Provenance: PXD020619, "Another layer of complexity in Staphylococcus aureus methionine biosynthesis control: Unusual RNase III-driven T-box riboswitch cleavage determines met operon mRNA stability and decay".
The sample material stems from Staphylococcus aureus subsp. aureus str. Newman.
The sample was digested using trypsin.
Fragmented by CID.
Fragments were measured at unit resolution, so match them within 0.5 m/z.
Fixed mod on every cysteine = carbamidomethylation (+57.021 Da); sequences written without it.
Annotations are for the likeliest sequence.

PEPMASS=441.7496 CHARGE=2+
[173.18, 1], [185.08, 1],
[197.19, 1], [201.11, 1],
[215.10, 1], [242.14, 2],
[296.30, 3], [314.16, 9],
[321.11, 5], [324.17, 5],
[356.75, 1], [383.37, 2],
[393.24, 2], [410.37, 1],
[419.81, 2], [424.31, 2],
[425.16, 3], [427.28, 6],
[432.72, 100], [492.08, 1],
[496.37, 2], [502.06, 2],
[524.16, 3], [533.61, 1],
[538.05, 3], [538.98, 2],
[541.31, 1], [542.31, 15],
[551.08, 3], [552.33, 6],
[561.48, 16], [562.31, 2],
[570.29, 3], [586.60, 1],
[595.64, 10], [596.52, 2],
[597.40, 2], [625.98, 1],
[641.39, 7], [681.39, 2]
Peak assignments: {"432.72": "precursor-H2O²⁺", "542.31": "y4", "314.16": "y2", "641.39": "y5", "427.28": "y3", "552.33": "b5-NH3", "321.11": "y5²⁺", "324.17": "b3-NH3", "296.30": "y2-H2O"}
Best candidate: QLVDIER(+10.01) 0.50 / QLVDLER(+10.01) 0.50
Precursor neutral mass: 881.485 Da